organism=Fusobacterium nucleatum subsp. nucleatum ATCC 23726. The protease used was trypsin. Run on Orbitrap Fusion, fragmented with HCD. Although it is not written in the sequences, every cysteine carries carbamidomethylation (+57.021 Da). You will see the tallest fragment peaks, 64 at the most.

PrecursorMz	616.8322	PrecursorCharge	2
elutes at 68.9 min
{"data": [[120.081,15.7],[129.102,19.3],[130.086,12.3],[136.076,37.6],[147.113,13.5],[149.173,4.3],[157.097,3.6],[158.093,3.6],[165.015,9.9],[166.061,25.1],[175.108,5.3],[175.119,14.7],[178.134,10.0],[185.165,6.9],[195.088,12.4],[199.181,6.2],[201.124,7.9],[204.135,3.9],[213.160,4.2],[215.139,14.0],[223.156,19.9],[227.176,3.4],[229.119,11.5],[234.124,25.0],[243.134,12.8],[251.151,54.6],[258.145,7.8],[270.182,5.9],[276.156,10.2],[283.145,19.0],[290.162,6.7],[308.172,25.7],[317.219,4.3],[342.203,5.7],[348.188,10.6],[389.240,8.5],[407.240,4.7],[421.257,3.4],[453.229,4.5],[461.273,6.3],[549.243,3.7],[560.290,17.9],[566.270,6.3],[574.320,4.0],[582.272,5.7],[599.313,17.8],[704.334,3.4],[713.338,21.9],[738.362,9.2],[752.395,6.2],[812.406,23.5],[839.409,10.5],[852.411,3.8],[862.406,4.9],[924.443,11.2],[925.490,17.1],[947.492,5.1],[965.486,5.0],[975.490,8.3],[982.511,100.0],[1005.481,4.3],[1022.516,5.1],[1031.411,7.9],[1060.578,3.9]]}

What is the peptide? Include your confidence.
LHGLVFNNYR 0.99

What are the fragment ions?
120.081 [immonium F], 136.076 [immonium Y], 158.093 [y1-NH3], 175.119 [y1], 185.165 [internal LV-CO], 195.088 [internal HG], 213.160 [internal LV], 223.156 [a2], 251.151 [b2], 270.182 [internal GLV], 290.162 [b3-H2O], 308.172 [b3], 407.240 [internal HGLV], 421.257 [b4], 549.243 [y4-NH3], 560.290 [y9 2+], 566.270 [y4], 713.338 [y5], 812.406 [y6], 925.490 [y7], 965.486 [y8-NH3], 982.511 [y8]